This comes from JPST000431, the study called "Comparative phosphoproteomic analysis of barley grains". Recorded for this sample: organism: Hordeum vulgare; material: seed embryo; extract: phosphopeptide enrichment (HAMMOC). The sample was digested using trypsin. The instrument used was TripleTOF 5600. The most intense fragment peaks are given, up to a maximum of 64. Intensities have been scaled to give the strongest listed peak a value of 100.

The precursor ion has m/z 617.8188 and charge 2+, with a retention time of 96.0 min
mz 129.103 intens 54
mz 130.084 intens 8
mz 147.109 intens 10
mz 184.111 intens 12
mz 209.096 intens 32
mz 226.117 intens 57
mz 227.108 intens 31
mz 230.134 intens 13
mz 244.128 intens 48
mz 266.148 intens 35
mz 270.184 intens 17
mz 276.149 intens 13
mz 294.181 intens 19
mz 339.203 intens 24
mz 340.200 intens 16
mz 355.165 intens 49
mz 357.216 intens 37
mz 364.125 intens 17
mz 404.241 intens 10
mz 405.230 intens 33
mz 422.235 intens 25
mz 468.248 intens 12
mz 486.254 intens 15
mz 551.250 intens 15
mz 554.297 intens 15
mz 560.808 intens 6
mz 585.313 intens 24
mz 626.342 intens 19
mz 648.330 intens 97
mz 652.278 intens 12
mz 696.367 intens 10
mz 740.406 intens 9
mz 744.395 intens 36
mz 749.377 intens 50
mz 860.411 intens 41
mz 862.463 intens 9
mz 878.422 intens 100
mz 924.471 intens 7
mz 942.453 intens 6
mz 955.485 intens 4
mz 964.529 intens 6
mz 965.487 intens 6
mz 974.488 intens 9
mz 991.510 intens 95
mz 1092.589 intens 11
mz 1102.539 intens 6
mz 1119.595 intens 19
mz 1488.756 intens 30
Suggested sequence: DKIETPEQFK (0.99)
Formula: C55H87N13O19
Error: -0.9 ppm
Share of listed intensity explained: 59%
Bond coverage: 8 of 9
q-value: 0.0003
Order not fixed by the main ion series: P6-E7
Assignments:
mz 129.103 intens 54 y1-18
mz 130.084 intens 8 y1-17
mz 147.109 intens 10 y1
mz 184.111 intens 12 n/a
mz 209.096 intens 32 n/a
mz 226.117 intens 57 b2-18
mz 227.108 intens 31 n/a
mz 230.134 intens 13 n/a
mz 244.128 intens 48 b2
mz 266.148 intens 35 n/a
mz 270.184 intens 17 n/a
mz 276.149 intens 13 n/a
mz 294.181 intens 19 y2
mz 339.203 intens 24 b3-18
mz 340.200 intens 16 n/a
mz 355.165 intens 49 n/a
mz 357.216 intens 37 b3
mz 364.125 intens 17 n/a
mz 404.241 intens 10 n/a
mz 405.230 intens 33 n/a
mz 422.235 intens 25 y3
mz 468.248 intens 12 b4-18
mz 486.254 intens 15 b4
mz 551.250 intens 15 n/a
mz 554.297 intens 15 n/a
mz 560.808 intens 6 n/a
mz 585.313 intens 24 n/a
mz 626.342 intens 19 n/a
mz 648.330 intens 97 y5
mz 652.278 intens 12 n/a
mz 696.367 intens 10 n/a
mz 740.406 intens 9 n/a
mz 744.395 intens 36 n/a
mz 749.377 intens 50 y6
mz 860.411 intens 41 y7-18
mz 862.463 intens 9 n/a
mz 878.422 intens 100 y7
mz 924.471 intens 7 n/a
mz 942.453 intens 6 n/a
mz 955.485 intens 4 n/a
mz 964.529 intens 6 n/a
mz 965.487 intens 6 n/a
mz 974.488 intens 9 y8-17
mz 991.510 intens 95 y8
mz 1092.589 intens 11 n/a
mz 1102.539 intens 6 n/a
mz 1119.595 intens 19 y9
mz 1488.756 intens 30 n/a